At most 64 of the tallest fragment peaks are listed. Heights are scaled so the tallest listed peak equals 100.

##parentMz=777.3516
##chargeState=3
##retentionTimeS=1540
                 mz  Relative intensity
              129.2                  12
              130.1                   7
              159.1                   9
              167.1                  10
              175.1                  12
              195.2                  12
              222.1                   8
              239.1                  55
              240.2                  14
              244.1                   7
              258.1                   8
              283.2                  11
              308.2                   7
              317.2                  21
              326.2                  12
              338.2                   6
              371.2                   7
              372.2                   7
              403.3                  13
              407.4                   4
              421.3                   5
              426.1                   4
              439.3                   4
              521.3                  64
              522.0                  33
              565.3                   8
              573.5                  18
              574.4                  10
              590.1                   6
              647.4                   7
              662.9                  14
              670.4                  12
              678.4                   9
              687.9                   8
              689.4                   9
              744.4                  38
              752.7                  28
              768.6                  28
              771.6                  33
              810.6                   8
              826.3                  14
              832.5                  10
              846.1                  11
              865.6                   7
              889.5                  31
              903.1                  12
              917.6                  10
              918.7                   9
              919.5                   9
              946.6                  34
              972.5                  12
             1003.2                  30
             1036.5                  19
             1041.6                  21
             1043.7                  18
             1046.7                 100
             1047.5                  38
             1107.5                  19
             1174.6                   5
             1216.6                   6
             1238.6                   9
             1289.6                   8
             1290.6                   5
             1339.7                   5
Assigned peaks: 175.1: y1, 239.1: b2, 283.2: y4^2+, 308.2: b3-H2O, 326.2: b3, 421.3: b4-H2O, 439.3: b4, 521.3: y8^2+, 565.3: y4, 670.4: b18^3+, 752.7: y12^2+, 771.6: precursor-H2O^3+, 810.6: y13^2+, 826.3: b8 or b15^2+, 846.1: y14^2+, 903.1: y15^2+, 946.6: y16^2+, 1003.2: y17^2+, 1041.6: y8, 1046.7: y18^2+, 1174.6: b11, 1289.6: b12, 1290.6: b12 iso1
Sequence: THSLSNADGQYDPYTDSRFR (prob. 99%)
Calculated monoisotopic mass: 2329.0360 Da | Precursor mass error: -1.3 ppm | Bonds covered: 12 of 19 | Precursor neutral mass: 2329.033 Da | Order not fixed by the main ion series: T1-H2, G9-Y11, P13-D16, S17-R18

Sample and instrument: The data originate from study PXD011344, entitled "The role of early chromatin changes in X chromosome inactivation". The sample analysed here came from Mus musculus. The sample: strain: TX1072 female embryonic stem cell line or derived clone; material: embryonic stem cell nuclear extract; extract: anti-FLAG immunoprecipitation, on-bead digest. The proteins were cleaved with trypsin. Instrument: Orbitrap Fusion (fragmentation by HCD). Expect fragment mass errors of up to 0.5 m/z.